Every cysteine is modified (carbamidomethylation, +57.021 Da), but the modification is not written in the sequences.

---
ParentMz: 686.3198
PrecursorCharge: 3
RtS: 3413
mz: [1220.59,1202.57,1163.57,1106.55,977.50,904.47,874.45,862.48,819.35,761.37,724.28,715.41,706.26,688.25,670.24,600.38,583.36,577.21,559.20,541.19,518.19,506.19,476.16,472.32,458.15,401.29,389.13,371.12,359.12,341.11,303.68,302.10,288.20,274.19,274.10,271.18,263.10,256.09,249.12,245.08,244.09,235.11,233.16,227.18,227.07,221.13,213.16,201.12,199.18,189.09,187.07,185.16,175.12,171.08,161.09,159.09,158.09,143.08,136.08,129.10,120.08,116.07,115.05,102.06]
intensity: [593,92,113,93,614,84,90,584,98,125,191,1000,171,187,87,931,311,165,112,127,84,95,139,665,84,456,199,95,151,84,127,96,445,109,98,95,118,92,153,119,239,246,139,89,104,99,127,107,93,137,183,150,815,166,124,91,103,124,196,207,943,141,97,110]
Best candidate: ADSSESFNMATSPTRGSRR
How sure: 90%
Close rivals: none close
PTMs: none; Elemental formula: C81H133N29O32S; Calculated monoisotopic mass: 2055.9392 Da; Mass error: -0.8 ppm; Matched intensity: 21%; Protein's organism: Danio rerio; Precursor neutral mass: 2055.938 Da
Identified fragments:
  102.06 imm. E
  120.08 imm. F
  158.09 y1-17
  175.12 y1
  187.07 b2
  256.09 b3-18
  274.10 b3
  559.20 b6-18
  577.21 b6
  706.26 b7-18
  724.28 b7
Another precursor seems to contribute: STNGDTFLGGEDFDQALLR, 3+, precursor 685.99. Ions: b2 189.09, y2 288.20, y3 401.29, y4 472.32, y5 600.38, y6 715.41, y7 862.48, y8 977.50, y9 1106.55, y10 1163.57, y11 1220.59

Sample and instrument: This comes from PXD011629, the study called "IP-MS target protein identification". Experimental condition: material: SDS-PAGE gel band of immunoprecipitate; treatment: immunoprecipitation with monoclonal antibody; extract: antibody pull-down, in-gel digest. Protease for the digest: trypsin. Tandem mass spectra were obtained by HCD.